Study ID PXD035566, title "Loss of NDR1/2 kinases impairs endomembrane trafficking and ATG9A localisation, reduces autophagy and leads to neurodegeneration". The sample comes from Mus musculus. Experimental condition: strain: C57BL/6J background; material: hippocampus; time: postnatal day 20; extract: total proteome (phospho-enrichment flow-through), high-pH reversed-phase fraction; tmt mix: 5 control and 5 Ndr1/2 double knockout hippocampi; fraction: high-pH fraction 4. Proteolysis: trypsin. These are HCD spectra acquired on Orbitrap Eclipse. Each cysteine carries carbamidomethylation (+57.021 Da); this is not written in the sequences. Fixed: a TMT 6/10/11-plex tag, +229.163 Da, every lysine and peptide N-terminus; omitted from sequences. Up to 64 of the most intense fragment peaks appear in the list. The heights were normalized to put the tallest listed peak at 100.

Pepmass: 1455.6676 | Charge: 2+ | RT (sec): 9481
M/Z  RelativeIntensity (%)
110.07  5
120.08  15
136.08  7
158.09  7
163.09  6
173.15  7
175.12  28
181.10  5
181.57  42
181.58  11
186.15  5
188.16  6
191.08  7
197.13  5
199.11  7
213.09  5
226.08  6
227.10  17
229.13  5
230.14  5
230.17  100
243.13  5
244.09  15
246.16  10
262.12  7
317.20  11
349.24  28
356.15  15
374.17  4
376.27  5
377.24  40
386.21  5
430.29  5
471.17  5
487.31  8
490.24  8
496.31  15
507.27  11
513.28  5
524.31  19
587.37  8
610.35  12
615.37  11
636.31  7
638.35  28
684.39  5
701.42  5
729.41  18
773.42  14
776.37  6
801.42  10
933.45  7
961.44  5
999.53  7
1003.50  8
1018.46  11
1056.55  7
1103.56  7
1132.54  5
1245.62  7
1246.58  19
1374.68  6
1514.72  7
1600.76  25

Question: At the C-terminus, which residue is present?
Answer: Arginine, i.e. R.

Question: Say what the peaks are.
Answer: y1 +R at 175.12; y2 +A at 246.16; y4 +NF at 507.27; y5 +E at 636.31; b1 +F at 377.24; b2 +F at 524.31; b3 +N at 638.35; b4 +Y at 801.42; b5 +C at 961.44; b6 +G at 1018.46; b8 +LD at 1246.58; y1-NH3 at 158.09; y2-NH3 at 229.13; y4-NH3 at 490.24; y7-CH4SO at 776.37; y9-CH4SO at 1003.50; y10-CH4SO at 1132.54; y11-CH4SO at 1245.62; y14-CH4SO at 1600.76; a1 at 349.24; a2 at 496.31; a3 at 610.35; a4 at 773.42; a5 at 933.45; int. PEE at 356.15; int. DPEE at 471.17; imm F at 120.08; imm Y at 136.08; tag ion at 230.17

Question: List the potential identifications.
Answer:
- FFNYCGLDPEELENLGM[Oxidation]ENFAR (confidence 99%)

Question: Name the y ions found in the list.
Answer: y1, y2, y4 and y5.

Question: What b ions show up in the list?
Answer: b1, b2, b3, b4, b5, b6 and b8.

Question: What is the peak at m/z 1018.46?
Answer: Identity of m/z 1018.46: b6 - the first 6 residues (FFNYCG), charge 1+.

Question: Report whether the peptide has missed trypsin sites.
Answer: Missed sites: 0.